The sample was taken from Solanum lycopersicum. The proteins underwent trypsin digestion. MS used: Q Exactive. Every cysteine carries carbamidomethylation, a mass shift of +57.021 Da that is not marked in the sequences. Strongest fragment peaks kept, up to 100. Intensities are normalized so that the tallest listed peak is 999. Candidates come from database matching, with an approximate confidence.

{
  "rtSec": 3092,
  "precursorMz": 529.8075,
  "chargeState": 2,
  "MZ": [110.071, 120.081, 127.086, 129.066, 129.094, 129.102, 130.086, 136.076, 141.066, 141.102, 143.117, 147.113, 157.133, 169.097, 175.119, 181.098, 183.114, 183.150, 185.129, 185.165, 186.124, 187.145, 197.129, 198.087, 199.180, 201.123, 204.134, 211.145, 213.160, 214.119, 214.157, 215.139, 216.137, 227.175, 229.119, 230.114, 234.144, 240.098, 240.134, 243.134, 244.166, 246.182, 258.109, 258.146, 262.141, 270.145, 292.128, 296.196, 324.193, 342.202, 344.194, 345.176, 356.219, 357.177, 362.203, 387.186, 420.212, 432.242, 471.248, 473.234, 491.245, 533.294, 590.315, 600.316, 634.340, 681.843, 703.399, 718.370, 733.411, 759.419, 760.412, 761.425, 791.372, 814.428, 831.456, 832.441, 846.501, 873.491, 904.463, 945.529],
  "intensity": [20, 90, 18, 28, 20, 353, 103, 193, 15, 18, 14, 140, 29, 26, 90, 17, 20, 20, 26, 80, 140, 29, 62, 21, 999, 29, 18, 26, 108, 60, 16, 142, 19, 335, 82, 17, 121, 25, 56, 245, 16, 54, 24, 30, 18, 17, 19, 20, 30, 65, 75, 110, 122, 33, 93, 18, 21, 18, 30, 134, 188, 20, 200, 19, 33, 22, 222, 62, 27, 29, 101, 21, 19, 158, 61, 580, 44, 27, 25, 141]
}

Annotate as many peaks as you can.
y1-H2O+ = 129.10, y1-NH3+ = 130.09, y1+ = 147.11, internal-LV-CO = 185.17, a2+ = 199.18, internal-VE-CO = 201.12, internal-LV = 213.16, internal-IE-CO = 215.14, y2-H2O+ = 216.14, b2+ = 227.18, internal-VE = 229.12, internal-EQ-CO = 230.11, y2+ = 234.14, internal-EQ-H2O = 240.10, internal-IE = 243.13, internal-EQ = 258.11, internal-ELV-H2O = 324.19, internal-ELV = 342.20, y3-H2O+ = 344.19, y3-NH3+ = 345.18, b3+ = 356.22, internal-VEQ = 357.18, y3+ = 362.20, internal-ELVE = 471.25, y4-H2O+ = 473.23, y4+ = 491.25, y5+ = 590.32, y6+ = 703.40, y7-H2O+ = 814.43, y7+ = 832.44, y8+ = 945.53

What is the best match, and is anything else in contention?
IIELVEQSK (99%)
Likely co-fragmented peptide: NVIVTISADK/2 at m/z 530.31, with b2+ = 214.12, y2+ = 262.14, y4+ = 420.21, y5+ = 533.29, y6+ = 634.34, y7+ = 733.41